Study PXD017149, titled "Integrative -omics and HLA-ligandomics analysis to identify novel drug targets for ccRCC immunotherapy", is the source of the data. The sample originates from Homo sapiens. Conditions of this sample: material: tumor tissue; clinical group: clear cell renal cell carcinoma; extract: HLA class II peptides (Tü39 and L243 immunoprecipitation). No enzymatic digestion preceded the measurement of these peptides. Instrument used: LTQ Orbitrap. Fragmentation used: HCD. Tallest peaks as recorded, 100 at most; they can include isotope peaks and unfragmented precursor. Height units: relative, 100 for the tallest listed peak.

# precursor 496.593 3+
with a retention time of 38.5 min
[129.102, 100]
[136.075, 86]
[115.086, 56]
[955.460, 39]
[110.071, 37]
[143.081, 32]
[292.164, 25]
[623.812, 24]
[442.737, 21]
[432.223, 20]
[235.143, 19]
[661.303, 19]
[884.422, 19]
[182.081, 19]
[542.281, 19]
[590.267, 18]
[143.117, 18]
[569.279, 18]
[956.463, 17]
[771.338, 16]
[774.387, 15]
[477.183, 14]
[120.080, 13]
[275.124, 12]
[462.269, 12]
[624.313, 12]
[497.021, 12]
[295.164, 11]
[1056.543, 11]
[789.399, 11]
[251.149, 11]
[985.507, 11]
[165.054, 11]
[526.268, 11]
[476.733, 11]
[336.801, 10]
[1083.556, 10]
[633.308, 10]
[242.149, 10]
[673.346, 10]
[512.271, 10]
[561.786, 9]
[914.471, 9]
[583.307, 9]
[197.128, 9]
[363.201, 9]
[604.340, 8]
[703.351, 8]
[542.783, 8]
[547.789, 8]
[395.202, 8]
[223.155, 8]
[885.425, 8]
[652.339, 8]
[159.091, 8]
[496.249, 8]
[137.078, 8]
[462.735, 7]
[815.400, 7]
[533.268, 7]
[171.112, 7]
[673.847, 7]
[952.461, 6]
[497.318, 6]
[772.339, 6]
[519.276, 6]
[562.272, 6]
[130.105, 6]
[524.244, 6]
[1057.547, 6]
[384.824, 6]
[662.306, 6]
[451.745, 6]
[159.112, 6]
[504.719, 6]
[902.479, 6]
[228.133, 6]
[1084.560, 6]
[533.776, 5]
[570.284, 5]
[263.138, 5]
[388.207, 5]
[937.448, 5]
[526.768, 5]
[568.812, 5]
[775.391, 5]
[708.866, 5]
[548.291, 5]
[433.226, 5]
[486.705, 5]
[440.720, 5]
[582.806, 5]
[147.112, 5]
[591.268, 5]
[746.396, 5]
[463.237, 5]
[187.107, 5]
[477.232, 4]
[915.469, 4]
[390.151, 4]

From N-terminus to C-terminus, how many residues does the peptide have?
13 residues long.

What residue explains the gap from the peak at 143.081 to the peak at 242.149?
Between the peaks lies a gap of 99.068, matching valine (V), for which the residue mass is 99.068.

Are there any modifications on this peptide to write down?
No, nothing to report.

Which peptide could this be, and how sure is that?
AAVYKALSDHHIY
Estimated probability: 99%
Also possible: none

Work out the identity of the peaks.
- y1, 182.08
- y2, 295.16
- y3, 432.22
- y4, 569.28
- y6, 771.34
- y7, 884.42
- y8, 955.46
- y9, 1083.56
- y9^2+, 542.28
- y10^2+, 623.81
- y11^2+, 673.35
- y12^2+, 708.87
- b2, 143.08
- b3, 242.15
- b6, 604.34
- b10, 1056.54
- y8-18, 937.45
- a2, 115.09
- AV-28 internal, 143.12
- AV internal, 171.11
- HI-28 internal, 223.16
- VY-28 internal, 235.14
- HI internal, 251.15
- VY internal, 263.14
- HH internal, 275.12
- YK internal, 292.16
- YKA internal, 363.20
- HHI internal, 388.21
- DHH internal, 390.15
- AVYK internal, 462.27
- SDHH internal, 477.18
- imm H, 110.07
- imm Y, 136.08
- imm Y M+1, 137.08
- y3 M+1, 433.23
- y9^2+ M+1, 542.78
- y4 M+1, 570.28
- y10^2+ M+1, 624.31
- y11^2+ M+1, 673.85
- y6 M+1, 772.34
- y7 M+1, 885.43
- y8 M+1, 956.46
- b10 M+1, 1057.55
- y9 M+1, 1084.56

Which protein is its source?
Fructose-bisphosphate aldolase A (ALDOA, P04075), residues 211 to 223.

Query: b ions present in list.
b2, b3, b6 and b10.

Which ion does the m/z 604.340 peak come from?
The peak at m/z 604.340 is b6: the first 6 residues (AAVYKA), charge 1+.

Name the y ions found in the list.
y1, y2, y3, y4, y6, y7, y8, y9, y10, y11 and y12.